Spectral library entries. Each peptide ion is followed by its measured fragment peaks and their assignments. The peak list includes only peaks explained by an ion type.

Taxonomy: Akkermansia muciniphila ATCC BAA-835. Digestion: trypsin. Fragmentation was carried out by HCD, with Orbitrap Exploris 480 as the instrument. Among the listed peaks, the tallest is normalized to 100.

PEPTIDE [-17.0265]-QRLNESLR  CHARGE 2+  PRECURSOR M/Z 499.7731
[112.087 14] = immonium R-NH3
[158.092 20] = y1-NH3
[175.119 100] = y1
[240.145 9] = a2
[251.115 16] = b2-NH3
[268.140 28] = b2
[271.176 35] = y2-NH3
[288.202 14] = y2
[364.199 8] = b3-NH3
[375.235 35] = y3
[381.220 8] = b3
[490.766 23] = parent-H2O++
[491.259 20] = parent-NH3++
[495.268 8] = b4
[504.274 22] = y4
[596.317 12] = a5
[601.294 11] = y5-NH3
[618.321 42] = y5
[624.310 37] = b5
[683.348 7] = a6
[693.328 15] = b6-H2O
[711.341 41] = b6
[714.378 8] = y6-NH3
[731.404 53] = y6
[796.430 39] = a7
[824.426 39] = b7
How sure: 99%